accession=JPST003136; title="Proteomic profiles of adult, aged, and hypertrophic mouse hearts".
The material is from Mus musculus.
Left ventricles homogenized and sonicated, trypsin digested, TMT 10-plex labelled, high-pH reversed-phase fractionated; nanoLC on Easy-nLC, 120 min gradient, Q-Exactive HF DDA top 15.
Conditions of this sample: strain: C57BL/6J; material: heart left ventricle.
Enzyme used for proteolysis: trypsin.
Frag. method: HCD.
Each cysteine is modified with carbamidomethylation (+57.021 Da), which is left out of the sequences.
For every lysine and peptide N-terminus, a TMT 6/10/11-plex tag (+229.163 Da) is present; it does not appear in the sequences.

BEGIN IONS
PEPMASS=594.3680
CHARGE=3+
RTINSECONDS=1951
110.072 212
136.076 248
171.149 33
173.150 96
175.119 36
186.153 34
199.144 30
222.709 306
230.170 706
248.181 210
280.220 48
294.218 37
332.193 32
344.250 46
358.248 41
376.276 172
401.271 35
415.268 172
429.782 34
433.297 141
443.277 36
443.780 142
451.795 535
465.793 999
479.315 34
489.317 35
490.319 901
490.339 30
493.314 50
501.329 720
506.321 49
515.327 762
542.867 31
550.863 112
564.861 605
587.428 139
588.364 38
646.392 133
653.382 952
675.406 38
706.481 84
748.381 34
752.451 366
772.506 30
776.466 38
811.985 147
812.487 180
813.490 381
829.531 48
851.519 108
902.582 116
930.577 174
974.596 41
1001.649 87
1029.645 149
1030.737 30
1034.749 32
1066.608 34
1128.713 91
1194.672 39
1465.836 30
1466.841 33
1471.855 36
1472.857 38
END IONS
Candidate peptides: {"KQGGTVVYGGK": 0.99}
Modified residues: only the fixed ones | Chemical formula: C72[13C]12H140N17[15N]3O21 | Calculated monoisotopic mass: 1780.0816 Da | Precursor mass error: +0.3 ppm | Bond coverage: 10 of 10 | From protein: Alpha-aminoadipic semialdehyde dehydrogenase (Aldh7a1, Q9DBF1) | Location: 390-400 | Protein's organism: Mus musculus | Neutral mass: 1780.082 Da | Residues the ladder does not order: none
Peaks accounted for: immonium Y (136.08), int VV-CO (171.15), int VV (199.14), whole tag (230.17), b1++ (294.22), b2++ (358.25), y1 (376.28), b4++ (415.27), y2 (433.30), b5++ (465.79), y3 (490.32), b6-H2O++ (506.32), b6++ (515.33), b7++ (564.86), b1 (587.43), p-H2O+++ (588.36), b8++ (646.39), y4 (653.38), y5 (752.45), b3 (772.51), b4 (829.53), y6 (851.52), a5 (902.58), b5 (930.58), a6 (1001.65), b6 (1029.65), y9 (1066.61), b7 (1128.71), y10 (1194.67)